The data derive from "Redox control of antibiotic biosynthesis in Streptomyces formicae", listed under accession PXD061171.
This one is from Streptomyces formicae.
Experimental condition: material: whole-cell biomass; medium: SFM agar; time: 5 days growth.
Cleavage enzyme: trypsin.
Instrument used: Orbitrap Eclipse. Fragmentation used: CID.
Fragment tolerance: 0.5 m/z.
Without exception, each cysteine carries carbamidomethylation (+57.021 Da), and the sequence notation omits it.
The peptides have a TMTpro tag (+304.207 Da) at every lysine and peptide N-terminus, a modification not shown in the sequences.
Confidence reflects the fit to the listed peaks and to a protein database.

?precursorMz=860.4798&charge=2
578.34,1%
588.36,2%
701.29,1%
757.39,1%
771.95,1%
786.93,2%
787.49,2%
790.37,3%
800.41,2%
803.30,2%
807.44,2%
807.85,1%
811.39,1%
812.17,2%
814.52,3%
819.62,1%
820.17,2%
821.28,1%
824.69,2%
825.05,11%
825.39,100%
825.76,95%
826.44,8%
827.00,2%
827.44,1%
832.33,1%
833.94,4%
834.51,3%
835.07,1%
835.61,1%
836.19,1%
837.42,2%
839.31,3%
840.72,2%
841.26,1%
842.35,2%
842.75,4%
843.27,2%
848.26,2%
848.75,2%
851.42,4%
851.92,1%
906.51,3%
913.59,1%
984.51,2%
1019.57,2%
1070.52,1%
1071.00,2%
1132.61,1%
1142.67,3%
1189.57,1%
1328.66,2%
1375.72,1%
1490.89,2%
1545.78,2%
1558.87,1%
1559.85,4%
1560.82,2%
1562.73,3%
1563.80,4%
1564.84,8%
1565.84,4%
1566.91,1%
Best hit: SGESAAVLLGGEAVR
Confidence: 90%
Calculated monoisotopic mass: 1718.9488 Da
Error: -2.2 ppm
Matched intensity: 7%
Source protein: Acetolactate synthase large subunit (KY5_1529, A0A291Q4Y4)
Precursor neutral mass: 1718.945 Da
Order taken from the database: G2-E3, S4-A5, L9-R15
What each peak is: y8 (814.52); y10 (984.51); y12 (1142.67); y14 (1328.66); b6 (807.44); b7 (906.51); b8 (1019.57); b6-NH3 (790.37); prec-H2O++ (851.42)